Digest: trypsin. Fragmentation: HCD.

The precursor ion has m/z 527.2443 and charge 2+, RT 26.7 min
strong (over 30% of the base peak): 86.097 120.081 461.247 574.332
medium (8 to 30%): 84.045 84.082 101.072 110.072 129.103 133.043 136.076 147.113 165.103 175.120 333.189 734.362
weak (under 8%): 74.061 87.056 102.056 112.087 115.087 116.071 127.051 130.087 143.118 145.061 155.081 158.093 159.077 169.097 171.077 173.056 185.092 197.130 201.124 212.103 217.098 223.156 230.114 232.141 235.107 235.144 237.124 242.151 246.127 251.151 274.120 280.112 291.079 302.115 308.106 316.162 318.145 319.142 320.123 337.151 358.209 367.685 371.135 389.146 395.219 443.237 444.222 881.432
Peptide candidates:
1. GDFC[Carbamidomethyl]IQTGR 99%
Elemental formula: C43H68N14O15S
Precursor mass error: +3.0 ppm
Explained intensity: 67%
Neutral mass: 1052.474 Da
Order not shown by the fragments: G1-D2
Fragment matches: imm. T 74.061 | imm. Q-NH3 84.045 | imm. L/I 86.097 | imm. Q 101.072 | imm. R-NH3 112.087 | imm. F 120.081 | imm. C(cam) 133.043 | a2 145.061 | y1-NH3 158.093 | int. TG 159.077 | b2 173.056 | y1 175.120 | int. QT-H2O 212.103 | int. QT 230.114 | y2 232.141 | int. IQ 242.151 | int. C[Carbamidomethyl]I-CO 246.127 | int. C[Carbamidomethyl]I 274.120 | int. FC[Carbamidomethyl]-CO 280.112 | b3-H2O 302.115 | int. FC[Carbamidomethyl] 308.106 | y3-NH3 316.162 | b3 320.123 | y3 333.189 | y6²⁺ 367.685 | y4-H2O 443.237 | y4-NH3 444.222 | y4 461.247 | y5 574.332 | y6 734.362 | y7 881.432